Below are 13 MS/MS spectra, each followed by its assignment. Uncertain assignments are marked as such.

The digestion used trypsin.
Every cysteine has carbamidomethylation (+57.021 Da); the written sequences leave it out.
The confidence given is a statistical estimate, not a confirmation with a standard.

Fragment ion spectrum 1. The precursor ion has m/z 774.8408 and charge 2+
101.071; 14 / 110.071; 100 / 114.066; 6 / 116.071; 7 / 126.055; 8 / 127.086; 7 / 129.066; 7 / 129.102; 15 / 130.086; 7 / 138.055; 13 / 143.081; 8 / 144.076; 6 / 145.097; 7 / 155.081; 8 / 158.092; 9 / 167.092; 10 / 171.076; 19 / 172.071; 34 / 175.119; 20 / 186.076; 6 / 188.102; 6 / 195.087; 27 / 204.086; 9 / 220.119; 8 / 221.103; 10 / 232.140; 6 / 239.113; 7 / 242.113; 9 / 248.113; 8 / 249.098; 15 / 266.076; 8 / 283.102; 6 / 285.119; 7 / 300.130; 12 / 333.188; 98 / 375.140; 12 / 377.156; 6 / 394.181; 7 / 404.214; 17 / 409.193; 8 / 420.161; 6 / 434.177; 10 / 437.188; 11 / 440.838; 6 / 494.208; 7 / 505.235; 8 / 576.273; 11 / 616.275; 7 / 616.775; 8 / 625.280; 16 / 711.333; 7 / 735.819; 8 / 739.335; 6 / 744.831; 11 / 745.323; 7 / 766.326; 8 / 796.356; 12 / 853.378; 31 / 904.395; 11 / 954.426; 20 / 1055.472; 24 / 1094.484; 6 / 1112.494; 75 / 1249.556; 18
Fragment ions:
ion	m/z
imm. Q	101.071
imm. H	110.071
int(AG)	129.066
a1	144.076
y1-NH3	158.092
int(HG-CO)	167.092
b1	172.071
y1	175.119
int(HG)	195.087
y2	232.140
b2-NH3	283.102
b2	300.130
y3	333.188
a3	409.193
b3-NH3	420.161
b3	437.188
b4	494.208
y5	505.235
y6	576.273
y13-H2O^2	616.275
y13-H2O^2+i	616.775
y13^2	625.280
y7	739.335
precursor-NH3^2	766.326
y8	796.356
y9	853.378
y10	954.426
y11	1055.472
y12-H2O	1094.484
y12	1112.494
y13	1249.556
Rank 1: [Carbamyl]-QQHGTTGGYAGDTGR, probability 85% / none of these, probability 15%
Modified residues: carbamylation on the N-terminus; Chemical formula: C61H93N23O25; Explained intensity: 68%

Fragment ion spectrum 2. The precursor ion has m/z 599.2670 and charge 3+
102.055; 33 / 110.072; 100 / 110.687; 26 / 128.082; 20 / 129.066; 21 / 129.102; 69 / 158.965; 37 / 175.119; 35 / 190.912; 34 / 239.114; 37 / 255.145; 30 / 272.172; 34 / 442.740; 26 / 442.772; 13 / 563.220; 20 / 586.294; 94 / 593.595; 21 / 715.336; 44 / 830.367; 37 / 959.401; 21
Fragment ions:
ion	m/z
imm. E	102.055
imm. H	110.072
y1	175.119
b2-H2O	239.114
y2-NH3	255.145
y2	272.172
b5-NH3	563.220
y5	586.294
precursor-NH3^3	593.595
y6	715.336
y7	830.367
y8	959.401
Rank 1: QQHGEKEEDEGEQPR, probability 90%
Modified residues: none; Chemical formula: C71H110N24O31; Explained intensity: 68%

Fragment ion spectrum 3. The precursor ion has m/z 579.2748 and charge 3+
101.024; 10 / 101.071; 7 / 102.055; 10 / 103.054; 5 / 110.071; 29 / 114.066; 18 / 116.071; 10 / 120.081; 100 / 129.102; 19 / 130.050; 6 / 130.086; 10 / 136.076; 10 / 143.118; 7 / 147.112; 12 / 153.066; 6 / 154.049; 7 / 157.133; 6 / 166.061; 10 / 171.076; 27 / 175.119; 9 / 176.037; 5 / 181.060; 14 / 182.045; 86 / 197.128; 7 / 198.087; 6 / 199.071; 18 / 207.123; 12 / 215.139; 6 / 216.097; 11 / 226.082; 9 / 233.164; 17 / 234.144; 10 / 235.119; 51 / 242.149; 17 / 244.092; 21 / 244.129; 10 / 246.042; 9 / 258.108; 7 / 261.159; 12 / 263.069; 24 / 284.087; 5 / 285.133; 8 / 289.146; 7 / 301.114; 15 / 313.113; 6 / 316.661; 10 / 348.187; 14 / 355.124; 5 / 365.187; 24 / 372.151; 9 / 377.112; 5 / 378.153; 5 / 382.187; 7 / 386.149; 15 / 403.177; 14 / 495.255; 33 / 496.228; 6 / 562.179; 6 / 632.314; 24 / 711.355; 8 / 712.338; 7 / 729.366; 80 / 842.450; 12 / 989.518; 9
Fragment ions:
ion	m/z
imm. E	102.055
imm. H	110.071
imm. F	120.081
y1-H2O	129.102
y1-NH3	130.086
y1	147.112
b2-CH4SO	199.071
int(PH-CO)	207.123
int(NE-CO)	216.097
int(NE-H2O)	226.082
int(LF-CO)	233.164
y2	234.144
int(PH)	235.119
int(GAL)	242.149
int(NE)	244.092
int(EGA)	258.108
int(LF)	261.159
b2	263.069
int(HF)	285.133
int(NEG)	301.114
b3-CH4SO	313.113
y5^2	316.661
y3	348.187
y6^2	365.187
int(NEGA)	372.151
b3	377.112
int(PHF)	382.187
y4	495.255
int(PHFN)	496.228
y5	632.314
y6-H2O	711.355
y6-NH3	712.338
y6	729.366
y7	842.450
y8	989.518
Rank 1: DM[Oxidation]NEGALFLPHFNSK, probability 99%
Modified residues: oxidation on M2; Chemical formula: C77H114N20O24S; Explained intensity: 66%

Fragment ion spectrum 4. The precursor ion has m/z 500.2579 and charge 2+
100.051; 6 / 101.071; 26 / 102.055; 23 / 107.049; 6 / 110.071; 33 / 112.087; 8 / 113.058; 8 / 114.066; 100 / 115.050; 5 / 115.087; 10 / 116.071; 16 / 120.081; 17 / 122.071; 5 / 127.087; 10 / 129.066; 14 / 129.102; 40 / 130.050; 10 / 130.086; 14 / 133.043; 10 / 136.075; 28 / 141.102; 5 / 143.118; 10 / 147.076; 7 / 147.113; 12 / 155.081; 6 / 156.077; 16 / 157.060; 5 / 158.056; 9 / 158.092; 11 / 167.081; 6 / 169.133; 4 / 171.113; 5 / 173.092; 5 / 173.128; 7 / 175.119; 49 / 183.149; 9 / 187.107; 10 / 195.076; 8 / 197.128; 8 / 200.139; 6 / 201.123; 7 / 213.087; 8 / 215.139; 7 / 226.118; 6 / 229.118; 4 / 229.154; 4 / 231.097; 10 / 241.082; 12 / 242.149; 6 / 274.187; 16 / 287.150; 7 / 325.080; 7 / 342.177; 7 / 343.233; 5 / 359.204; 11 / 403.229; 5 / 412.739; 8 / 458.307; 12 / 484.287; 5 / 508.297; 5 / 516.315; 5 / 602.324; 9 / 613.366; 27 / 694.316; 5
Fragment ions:
ion	m/z
imm. Q	101.071
a1	102.055
imm. R-NH3	112.087
y1-NH3	158.092
y1	175.119
a2	231.097
b2-H2O	241.082
y2	274.187
y3	403.229
y4	516.315
y5	613.366
Rank 1: EEQPLEVR, probability 99%
Modified residues: none; Chemical formula: C42H70N12O16; Explained intensity: 25%

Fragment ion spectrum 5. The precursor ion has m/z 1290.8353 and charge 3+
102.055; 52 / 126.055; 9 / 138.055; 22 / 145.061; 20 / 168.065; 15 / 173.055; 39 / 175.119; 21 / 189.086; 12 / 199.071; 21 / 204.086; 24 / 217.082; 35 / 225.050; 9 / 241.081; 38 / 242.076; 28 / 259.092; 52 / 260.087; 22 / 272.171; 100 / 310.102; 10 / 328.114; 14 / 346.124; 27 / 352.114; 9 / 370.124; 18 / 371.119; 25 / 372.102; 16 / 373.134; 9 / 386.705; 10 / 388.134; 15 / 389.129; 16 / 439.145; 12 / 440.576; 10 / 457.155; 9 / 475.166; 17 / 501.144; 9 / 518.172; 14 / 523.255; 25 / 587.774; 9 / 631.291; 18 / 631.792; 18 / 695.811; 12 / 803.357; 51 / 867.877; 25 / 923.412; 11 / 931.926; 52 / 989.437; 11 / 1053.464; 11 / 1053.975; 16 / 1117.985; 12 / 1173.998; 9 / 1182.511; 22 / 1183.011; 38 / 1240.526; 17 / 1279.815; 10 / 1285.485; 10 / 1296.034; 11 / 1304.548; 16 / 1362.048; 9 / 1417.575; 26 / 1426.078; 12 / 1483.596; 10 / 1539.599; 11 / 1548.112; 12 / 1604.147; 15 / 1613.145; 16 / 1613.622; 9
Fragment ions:
ion	m/z
imm. E	102.055
a1	145.061
b1	173.055
y1	175.119
int(SE-CO)	189.086
int(SE-H2O)	199.071
int(SE)	217.082
int(EE-H2O)	241.081
b2-H2O	242.076
int(EE)	259.092
b2	260.087
y2	272.171
int(SEE-H2O)	328.114
int(SEE)	346.124
int(EEE-H2O)	370.124
b3-H2O	371.119
int(EDQ)	373.134
y6^2	386.705
int(EEE)	388.134
b3	389.129
int(SEEE)	475.166
b4	518.172
y9^2	523.255
y10^2	587.774
y11^2	631.291
y11^2+i	631.792
y12^2	695.811
y14^2	803.357
y15^2	867.877
y16-NH3^2	923.412
y16^2	931.926
y17^2	989.437
y18^2	1053.464
y18^2+i	1053.975
y19^2	1117.985
y20-NH3^2	1173.998
y20^2	1182.511
y20^2+i	1183.011
y22-NH3^2	1296.034
y22^2	1304.548
y23^2	1362.048
y24-NH3^2	1417.575
y24^2	1426.078
y25^2	1483.596
y26-NH3^2	1539.599
y26^2	1548.112
Rank 1: [Carbamyl]-ESEEEEEDQDEDEEQDKESQESEGSESQREPR, probability 90%
Modified residues: carbamylation on the N-terminus; Chemical formula: C147H224N44O79; Explained intensity: 82%

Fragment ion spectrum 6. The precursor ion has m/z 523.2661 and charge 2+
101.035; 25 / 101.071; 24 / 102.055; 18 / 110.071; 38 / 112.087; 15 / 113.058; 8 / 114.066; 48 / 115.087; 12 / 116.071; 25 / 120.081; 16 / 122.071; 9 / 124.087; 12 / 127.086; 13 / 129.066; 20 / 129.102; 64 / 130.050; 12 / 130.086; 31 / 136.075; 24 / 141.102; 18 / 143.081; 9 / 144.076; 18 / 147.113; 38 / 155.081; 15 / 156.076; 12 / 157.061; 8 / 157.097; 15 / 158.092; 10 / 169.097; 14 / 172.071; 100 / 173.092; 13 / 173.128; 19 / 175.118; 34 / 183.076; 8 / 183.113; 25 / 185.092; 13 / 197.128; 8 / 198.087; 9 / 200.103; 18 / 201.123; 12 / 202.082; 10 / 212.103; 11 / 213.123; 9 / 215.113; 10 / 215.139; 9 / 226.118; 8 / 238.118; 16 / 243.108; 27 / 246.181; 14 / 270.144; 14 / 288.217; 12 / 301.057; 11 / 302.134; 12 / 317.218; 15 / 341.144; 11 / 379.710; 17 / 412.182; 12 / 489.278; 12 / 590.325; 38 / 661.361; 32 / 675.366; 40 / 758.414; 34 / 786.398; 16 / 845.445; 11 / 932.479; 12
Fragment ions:
ion	m/z
b1	101.035
imm. Q	101.071
imm. E	102.055
y1-H2O	129.102
y1-NH3	130.086
a2	144.076
y1	147.113
b2	172.071
a3	215.113
b3	243.108
y2	246.181
int(ATE)	302.134
y3	317.218
y7	675.366
y8-NH3	786.398
Rank 1: [Carbamyl]-GAAQGATEAVK, probability 85% / none of these, probability 15%
Modified residues: carbamylation on the N-terminus; Chemical formula: C42H72N14O17; Explained intensity: 36%

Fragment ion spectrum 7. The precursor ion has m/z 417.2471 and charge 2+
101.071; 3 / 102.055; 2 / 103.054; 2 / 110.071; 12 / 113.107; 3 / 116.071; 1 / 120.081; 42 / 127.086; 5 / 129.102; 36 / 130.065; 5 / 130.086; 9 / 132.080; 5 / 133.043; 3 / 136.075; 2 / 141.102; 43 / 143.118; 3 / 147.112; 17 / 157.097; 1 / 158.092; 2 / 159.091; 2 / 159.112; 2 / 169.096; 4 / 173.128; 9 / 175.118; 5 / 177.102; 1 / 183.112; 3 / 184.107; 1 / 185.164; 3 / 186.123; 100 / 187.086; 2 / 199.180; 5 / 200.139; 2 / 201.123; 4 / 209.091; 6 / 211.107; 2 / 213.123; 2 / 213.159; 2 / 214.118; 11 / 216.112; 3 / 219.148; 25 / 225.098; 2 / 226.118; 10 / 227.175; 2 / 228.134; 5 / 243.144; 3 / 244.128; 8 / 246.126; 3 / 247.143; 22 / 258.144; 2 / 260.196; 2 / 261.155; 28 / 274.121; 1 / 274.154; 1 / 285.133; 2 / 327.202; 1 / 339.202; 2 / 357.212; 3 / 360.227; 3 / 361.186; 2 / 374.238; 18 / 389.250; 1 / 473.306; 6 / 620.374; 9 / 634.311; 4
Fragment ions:
ion	m/z
imm. F	120.081
y1-H2O	129.102
y1-NH3	130.086
y1	147.112
a2	186.123
b2	214.118
int(FV-CO)	219.148
y2-H2O	243.144
y2-NH3	244.128
int(FV)	247.143
y2	261.155
b3	327.202
y3	360.227
int(FVN)	361.186
y5	620.374
Rank 1: [Carbamyl]-VAIFVNK, probability 90%
Modified residues: carbamylation on the N-terminus; Chemical formula: C39H64N10O10; Explained intensity: 60%

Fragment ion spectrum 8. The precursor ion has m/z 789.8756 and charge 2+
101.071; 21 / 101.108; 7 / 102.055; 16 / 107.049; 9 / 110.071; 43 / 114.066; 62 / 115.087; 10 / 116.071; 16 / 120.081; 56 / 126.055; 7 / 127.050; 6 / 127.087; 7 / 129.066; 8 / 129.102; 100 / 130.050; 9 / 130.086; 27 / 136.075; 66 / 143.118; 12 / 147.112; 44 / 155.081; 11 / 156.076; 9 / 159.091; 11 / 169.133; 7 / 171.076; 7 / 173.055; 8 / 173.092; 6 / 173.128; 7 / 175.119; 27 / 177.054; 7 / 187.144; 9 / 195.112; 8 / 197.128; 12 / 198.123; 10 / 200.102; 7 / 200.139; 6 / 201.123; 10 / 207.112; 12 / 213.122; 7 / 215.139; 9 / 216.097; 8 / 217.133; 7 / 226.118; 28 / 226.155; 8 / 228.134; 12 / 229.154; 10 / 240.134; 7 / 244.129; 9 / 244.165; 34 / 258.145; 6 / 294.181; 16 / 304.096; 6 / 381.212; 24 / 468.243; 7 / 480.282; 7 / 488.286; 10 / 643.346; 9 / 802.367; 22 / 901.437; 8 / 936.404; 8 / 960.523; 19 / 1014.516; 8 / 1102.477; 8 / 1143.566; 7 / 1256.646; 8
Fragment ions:
ion	m/z
imm. Q	101.071
a1	101.108
imm. E	102.055
imm. F	120.081
y1-H2O	129.102
y1-NH3	130.086
imm. Y	136.075
y1	147.112
b2-H2O	198.123
y2	294.181
y3	381.212
y4	480.282
y5	643.346
y7-H2O	901.437
b8	936.404
Rank 1: KSQSDNFEYVSFK, probability 90%
Modified residues: none; Chemical formula: C71H103N17O24; Explained intensity: 42%

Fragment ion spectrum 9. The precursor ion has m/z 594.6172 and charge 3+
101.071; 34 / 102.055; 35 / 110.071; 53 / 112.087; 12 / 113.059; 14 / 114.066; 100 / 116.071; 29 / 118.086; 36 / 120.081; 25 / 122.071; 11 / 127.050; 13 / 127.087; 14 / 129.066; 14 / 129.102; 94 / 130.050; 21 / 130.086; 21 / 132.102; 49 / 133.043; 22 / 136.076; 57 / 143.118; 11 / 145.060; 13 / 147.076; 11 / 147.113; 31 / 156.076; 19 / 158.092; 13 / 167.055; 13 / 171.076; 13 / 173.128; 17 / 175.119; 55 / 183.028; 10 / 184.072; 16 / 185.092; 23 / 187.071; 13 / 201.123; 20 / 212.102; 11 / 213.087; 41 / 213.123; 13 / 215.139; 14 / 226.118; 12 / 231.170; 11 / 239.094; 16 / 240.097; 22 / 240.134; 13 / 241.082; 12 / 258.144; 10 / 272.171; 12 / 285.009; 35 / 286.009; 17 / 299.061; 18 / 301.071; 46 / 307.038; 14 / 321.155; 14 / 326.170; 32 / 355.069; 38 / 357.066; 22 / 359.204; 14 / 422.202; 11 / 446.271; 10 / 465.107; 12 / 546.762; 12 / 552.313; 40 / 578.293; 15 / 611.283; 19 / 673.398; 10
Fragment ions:
ion	m/z
imm. Q	101.071
imm. E	102.055
imm. H	110.071
b2-H2O^2	120.081
y1	132.102
y2	231.170
b2-NH3	240.134
b9^2	546.762
b10^2	611.283
Rank 1: KQGQHQQQEEEGGSVL, probability 80% / none of these, probability 20%

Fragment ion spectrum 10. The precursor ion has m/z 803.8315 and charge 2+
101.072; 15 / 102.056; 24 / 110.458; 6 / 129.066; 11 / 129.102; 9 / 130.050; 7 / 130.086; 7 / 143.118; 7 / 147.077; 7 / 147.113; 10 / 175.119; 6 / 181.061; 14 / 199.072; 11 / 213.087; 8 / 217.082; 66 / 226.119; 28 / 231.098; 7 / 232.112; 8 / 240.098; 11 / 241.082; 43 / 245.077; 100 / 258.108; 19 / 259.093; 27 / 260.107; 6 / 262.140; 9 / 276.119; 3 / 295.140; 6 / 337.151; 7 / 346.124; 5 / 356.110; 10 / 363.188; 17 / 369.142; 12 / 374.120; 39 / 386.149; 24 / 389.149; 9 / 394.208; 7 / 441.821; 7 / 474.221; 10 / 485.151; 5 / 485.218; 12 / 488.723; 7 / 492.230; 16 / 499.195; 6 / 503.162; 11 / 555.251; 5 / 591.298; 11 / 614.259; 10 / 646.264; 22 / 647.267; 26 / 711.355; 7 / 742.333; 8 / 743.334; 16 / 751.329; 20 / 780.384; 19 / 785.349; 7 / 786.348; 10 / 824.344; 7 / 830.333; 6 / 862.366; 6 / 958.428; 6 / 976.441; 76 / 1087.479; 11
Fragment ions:
ion	m/z
imm. Q	101.072
imm. E	102.056
y1-H2O	129.102
y1-NH3	130.086
y1	147.113
int(ET-H2O)	213.087
a2	217.082
int(QP)	226.119
int(ET)	231.098
int(CV-CO)	232.112
int(EQ-H2O)	240.098
int(EE-H2O)	241.082
b2	245.077
int(EQ)	258.108
int(EE)	259.093
int(CV)	260.107
y2	262.140
a3	346.124
b3-H2O	356.110
y3	363.188
b3	374.120
int(PQC)	386.149
int(CVE)	389.149
y4-H2O	474.221
b4-H2O	485.151
int(PQCV)	485.218
y8^2	488.723
y4	492.230
b4	503.162
y5	591.298
int(PQCVE)	614.259
y6	751.329
y7-NH3	862.366
y8-H2O	958.428
y8	976.441
y9-NH3	1087.479
Rank 1: DEEEQPQCVETDK, probability 99%
Modified residues: only the fixed ones; Chemical formula: C63H99N17O30S; Explained intensity: 74%

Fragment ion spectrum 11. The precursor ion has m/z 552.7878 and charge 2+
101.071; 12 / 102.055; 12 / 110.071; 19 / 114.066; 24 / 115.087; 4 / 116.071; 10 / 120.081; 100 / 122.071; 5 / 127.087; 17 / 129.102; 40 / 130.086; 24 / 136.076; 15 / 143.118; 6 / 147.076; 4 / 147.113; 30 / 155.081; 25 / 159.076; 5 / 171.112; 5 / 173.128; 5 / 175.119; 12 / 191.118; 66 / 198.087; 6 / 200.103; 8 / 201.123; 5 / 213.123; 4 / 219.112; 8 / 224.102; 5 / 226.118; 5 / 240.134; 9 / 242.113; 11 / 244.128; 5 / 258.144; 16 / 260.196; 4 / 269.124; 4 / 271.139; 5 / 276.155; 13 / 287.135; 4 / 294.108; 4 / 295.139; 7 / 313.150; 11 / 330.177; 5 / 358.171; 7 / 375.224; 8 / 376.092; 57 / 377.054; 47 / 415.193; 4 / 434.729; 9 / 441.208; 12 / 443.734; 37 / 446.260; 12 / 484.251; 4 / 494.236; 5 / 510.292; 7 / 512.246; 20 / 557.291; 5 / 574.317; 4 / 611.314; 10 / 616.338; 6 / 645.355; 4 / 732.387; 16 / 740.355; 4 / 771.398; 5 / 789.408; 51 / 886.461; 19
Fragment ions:
ion	m/z
imm. Q	101.071
imm. E	102.055
imm. F	120.081
int(PG-CO)	127.087
y1-H2O	129.102
y1-NH3	130.086
int(AV-CO)	143.118
y1	147.113
int(PG)	155.081
int(SA)	159.076
int(AV)	171.112
a2	191.118
int(AQ)	200.103
b2	219.112
int(PGS-H2O)	224.102
int(PGS)	242.113
y2-H2O	258.144
int(SAQ-H2O)	269.124
int(AQA)	271.139
y2	276.155
int(SAQ)	287.135
int(PGSA)	313.150
int(SAQA)	358.171
y3	375.224
y9-H2O^2	434.729
int(PGSAQ)	441.208
y9^2	443.734
y4	446.260
int(PGSAQA)	512.246
y5-NH3	557.291
y5	574.317
y6	645.355
y7	732.387
y8-H2O	771.398
y8	789.408
y9	886.461
Rank 1: AFPGSAQAVEK, probability 99%
Modified residues: none; Chemical formula: C49H77N13O16; Explained intensity: 68%

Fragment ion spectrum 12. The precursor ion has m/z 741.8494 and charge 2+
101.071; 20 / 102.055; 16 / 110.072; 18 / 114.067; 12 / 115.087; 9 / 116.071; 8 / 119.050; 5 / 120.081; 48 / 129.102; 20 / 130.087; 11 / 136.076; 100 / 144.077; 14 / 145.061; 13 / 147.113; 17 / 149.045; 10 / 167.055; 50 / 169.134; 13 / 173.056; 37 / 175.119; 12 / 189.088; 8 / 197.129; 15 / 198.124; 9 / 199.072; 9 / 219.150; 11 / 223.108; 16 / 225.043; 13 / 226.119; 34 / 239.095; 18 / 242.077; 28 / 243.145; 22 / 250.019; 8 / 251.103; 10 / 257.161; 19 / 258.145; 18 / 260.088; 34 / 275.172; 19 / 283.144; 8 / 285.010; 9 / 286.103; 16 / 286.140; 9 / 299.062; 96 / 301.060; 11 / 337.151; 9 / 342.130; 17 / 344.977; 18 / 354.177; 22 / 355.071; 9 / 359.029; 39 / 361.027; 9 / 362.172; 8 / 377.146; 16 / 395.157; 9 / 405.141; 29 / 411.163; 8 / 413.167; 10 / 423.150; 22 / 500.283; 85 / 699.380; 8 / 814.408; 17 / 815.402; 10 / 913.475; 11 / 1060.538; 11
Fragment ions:
ion	m/z
imm. Q	101.071
imm. E	102.055
imm. F	120.081
y1-H2O	129.102
y1-NH3	130.087
imm. Y	136.076
a1	145.061
y1	147.113
b1	173.056
int(QP-CO)	198.124
int(SY-CO)	223.108
int(QP)	226.119
b2-H2O	242.077
int(SY)	251.103
y2-H2O	257.161
y2-NH3	258.145
b2	260.088
y2	275.172
int(VDA)	286.140
int(QPQ)	354.177
int(FVD)	362.172
a3	395.157
b3-H2O	405.141
b3	423.150
y4	500.283
y6	699.380
y7	814.408
y8	913.475
y9	1060.538
Rank 1: [Carbamyl]-ESYFVDAQPQQK, probability 90%
Modified residues: carbamylation on the N-terminus; Chemical formula: C65H95N17O23; Explained intensity: 57%

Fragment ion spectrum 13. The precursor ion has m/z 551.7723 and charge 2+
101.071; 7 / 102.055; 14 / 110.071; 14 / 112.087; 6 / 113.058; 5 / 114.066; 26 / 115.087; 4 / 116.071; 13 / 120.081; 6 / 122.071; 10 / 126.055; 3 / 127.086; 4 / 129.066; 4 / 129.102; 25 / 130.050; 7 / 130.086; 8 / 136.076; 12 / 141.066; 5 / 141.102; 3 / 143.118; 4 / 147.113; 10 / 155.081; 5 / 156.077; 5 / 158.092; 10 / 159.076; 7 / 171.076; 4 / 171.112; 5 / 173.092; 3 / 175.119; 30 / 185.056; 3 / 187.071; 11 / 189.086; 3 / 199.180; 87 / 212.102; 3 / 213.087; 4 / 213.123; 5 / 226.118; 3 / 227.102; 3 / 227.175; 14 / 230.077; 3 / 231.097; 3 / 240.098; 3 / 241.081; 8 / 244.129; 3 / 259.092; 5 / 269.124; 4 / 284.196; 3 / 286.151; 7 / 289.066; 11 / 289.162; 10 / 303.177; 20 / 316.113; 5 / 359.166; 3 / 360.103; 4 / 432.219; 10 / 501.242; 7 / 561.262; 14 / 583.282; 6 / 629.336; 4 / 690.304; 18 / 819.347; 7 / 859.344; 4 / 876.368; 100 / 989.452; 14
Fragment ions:
ion	m/z
imm. Q	101.071
imm. E	102.055
imm. R-NH3	112.087
int(LG-CO)	143.118
y1-NH3	158.092
int(GE-CO)	159.076
int(LG)	171.112
y1	175.119
int(GE)	187.071
a2	199.180
b2	227.175
int(EE-CO)	231.097
int(EE-H2O)	241.081
int(EE)	259.092
b3	284.196
y2-NH3	286.151
y2	303.177
int(GEE)	316.113
y3	432.219
y4	561.262
y5	690.304
y6	819.347
y7-NH3	859.344
y7	876.368
y8	989.452
Rank 1: LLGEEEEQR, probability 99%
Modified residues: none; Chemical formula: C45H75N13O19; Explained intensity: 61%